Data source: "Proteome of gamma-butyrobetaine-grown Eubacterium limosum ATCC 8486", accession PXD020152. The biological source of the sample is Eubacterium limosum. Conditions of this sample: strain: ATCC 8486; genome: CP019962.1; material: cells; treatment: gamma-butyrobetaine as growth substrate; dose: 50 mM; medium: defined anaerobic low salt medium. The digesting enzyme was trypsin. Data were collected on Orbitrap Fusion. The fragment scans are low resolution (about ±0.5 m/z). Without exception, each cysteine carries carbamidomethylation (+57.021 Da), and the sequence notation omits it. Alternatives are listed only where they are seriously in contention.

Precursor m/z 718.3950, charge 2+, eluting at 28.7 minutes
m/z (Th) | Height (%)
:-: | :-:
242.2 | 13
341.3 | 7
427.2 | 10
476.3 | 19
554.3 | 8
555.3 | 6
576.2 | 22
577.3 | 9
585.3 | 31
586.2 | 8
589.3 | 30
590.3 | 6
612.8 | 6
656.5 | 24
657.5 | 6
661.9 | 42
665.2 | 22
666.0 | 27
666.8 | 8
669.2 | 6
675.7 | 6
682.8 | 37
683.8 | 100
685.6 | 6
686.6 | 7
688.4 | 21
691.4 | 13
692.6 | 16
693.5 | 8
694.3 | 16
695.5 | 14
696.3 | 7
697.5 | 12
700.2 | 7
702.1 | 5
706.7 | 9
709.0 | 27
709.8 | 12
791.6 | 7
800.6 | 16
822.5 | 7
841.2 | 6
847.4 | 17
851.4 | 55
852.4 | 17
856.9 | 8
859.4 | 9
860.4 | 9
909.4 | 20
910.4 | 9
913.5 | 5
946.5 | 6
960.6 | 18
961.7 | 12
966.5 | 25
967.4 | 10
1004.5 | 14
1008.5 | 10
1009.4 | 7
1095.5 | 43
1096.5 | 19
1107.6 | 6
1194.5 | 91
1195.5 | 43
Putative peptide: LKVEDYVLTAER
Match confidence: almost certain, 99%
Modifications: none
Formula: C64H106N16O21
Calculated mass: 1434.7718 Da
Mass error: +2.5 ppm
Share of listed intensity explained: 47%
Bond coverage: 8 of 11
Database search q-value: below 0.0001
Precursor neutral mass: 1434.775 Da
Residues whose order the peaks leave open: T9-R12
Explained peaks: [(476.3, "y4"), (589.3, "y5"), (688.4, "y6"), (851.4, "y7"), (966.5, "y8"), (1095.5, "y9"), (1194.5, "y10"), (661.9, "y11^2+"), (242.2, "b2"), (341.3, "b3"), (585.3, "b5"), (847.4, "b7"), (960.6, "b8"), (586.2, "b5 isotope"), (590.3, "y5 isotope"), (852.4, "y7 isotope"), (961.7, "b8 isotope"), (967.4, "y8 isotope"), (1096.5, "y9 isotope"), (1195.5, "y10 isotope")]